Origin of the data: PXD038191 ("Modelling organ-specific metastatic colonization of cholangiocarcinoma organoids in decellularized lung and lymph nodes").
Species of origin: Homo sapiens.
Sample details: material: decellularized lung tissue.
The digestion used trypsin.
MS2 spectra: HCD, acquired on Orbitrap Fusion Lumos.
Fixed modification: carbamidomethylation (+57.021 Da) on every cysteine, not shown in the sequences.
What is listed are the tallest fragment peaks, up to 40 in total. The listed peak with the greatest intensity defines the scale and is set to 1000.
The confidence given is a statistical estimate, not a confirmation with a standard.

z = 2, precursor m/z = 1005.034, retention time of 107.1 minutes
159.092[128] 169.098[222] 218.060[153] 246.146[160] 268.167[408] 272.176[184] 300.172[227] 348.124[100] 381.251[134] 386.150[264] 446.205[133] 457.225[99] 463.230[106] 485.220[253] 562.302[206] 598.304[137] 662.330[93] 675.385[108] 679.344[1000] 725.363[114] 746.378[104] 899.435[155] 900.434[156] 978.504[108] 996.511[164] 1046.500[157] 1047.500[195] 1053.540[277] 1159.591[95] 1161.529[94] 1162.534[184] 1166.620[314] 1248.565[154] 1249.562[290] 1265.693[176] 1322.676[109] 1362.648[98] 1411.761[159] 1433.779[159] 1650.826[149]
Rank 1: GCPAVLPIDHVYGTLGIVGA [strong, 90%]
PTMs: only the fixed ones | Cleavages seen: 7 of 19 | Protein: Periostin (POSTN, Q15063) | Residues: 91-110 | Species: Homo sapiens | Order not shown by the fragments: G1-C2, P3-A4, P7-V11, Y12-G16, V18-A20
Fragment annotation: int PAV (268.167); b4 (386.150); b5 (485.220); int PIDHV (562.302); prec-17^2 (996.511); y3 (246.146); y14 (1411.761); b2 (218.060); b16 (1650.826); b6 (598.304); int PAVL (381.251); int PIDHVY (725.363); int PIDH (463.230); a5 (457.225); b11 (1159.591)